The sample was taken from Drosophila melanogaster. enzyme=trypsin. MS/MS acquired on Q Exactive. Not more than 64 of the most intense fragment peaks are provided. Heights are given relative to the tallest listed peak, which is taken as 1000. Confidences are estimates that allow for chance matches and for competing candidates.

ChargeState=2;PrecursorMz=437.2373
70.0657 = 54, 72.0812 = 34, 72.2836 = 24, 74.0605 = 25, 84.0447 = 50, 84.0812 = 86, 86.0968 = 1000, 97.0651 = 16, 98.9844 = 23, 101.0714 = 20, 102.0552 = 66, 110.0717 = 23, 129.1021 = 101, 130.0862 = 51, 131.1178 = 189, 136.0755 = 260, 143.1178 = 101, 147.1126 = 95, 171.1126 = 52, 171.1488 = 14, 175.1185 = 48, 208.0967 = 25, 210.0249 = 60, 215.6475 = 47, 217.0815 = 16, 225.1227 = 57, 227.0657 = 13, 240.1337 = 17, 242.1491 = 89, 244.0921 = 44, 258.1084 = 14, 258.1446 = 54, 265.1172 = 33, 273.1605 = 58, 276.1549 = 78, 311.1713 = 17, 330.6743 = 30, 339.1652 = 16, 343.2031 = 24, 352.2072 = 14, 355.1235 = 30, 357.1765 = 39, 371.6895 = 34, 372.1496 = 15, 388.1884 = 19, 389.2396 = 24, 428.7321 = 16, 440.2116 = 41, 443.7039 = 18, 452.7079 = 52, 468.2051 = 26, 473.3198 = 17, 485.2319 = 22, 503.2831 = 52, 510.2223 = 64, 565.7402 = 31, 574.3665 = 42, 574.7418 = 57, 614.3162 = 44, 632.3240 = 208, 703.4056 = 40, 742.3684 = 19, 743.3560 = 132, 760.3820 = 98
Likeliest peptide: LQENIEK - 99%
PTMs: none; Formula: C37H64N10O14; Precursor error: -0.3 ppm; Intensity explained: 61%; Bond coverage: 6 of 6; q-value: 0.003; Species: Drosophila melanogaster; Observed mass: 872.460 Da; Order taken from the database: none
Ions assigned: imm. E-H2O 84.0447 | imm. K-NH3 84.0812 | imm. L/I 86.0968 | imm. Q 101.0714 | imm. E 102.0552 | y1-H2O+ 129.1021 | y1-NH3+ 130.0862 | y1+ 147.1126 | b2-NH3+ 225.1227 | b2+ 242.1491 | int(EN) 244.0921 | int(QE) 258.1084 | y2-H2O+ 258.1446 | y2+ 276.1549 | int(ENI-H2O) 339.1652 | int(ENI) 357.1765 | y6-H2O++ 371.6895 | int(QEN) 372.1496 | y3+ 389.2396 | b4-NH3+ 468.2051 | b4+ 485.2319 | y4+ 503.2831 | y5-H2O+ 614.3162 | y5+ 632.3240 | y6-H2O+ 742.3684 | y6-NH3+ 743.3560 | y6+ 760.3820